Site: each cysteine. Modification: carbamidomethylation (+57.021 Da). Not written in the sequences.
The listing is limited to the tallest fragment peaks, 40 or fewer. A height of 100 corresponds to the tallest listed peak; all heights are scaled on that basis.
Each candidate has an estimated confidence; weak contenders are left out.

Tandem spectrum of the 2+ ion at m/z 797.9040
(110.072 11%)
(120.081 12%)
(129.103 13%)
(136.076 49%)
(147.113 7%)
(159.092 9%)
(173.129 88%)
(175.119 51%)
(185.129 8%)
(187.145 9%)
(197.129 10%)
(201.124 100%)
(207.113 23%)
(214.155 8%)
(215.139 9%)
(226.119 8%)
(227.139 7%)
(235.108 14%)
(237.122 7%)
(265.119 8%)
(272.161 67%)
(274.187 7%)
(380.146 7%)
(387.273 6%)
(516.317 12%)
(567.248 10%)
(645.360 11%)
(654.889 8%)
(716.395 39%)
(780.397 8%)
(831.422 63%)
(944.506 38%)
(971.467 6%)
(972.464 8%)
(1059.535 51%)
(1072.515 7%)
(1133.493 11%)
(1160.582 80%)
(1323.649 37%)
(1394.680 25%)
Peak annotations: 175.12: y1+ +R, 274.19: y2+ +V, 387.27: y3+ +L, 516.32: y4+ +E, 645.36: y5+ +E, 716.40: y6+ +A, 831.42: y7+ +D, 944.51: y8+ +I, 1059.54: y9+ +D, 1160.58: y10+ +T, 1323.65: y11+ +Y, 1394.68: y12+ +A, 201.12: b2+ +SL, 272.16: b3+ +A, 173.13: a2+, 185.13: internal LA, 207.11: internal AY-CO, 235.11: internal AY, 237.12: internal YT-CO, 265.12: internal YT, 380.15: internal YTD, 136.08: immonium Y
Best candidate: SLAYTDIDAEELVR - near certain, 99%
Modifications: none
Chemical formula: C69H111N17O26
Matched intensity: 83%
Protein's organism: Frankia alni

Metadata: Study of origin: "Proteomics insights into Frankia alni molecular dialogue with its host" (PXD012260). Species: Frankia alni ACN14a. Sample details: strain: ACN14a. The peptides result from digestion with trypsin. The mass spectrometer used for acquisition was Q Exactive.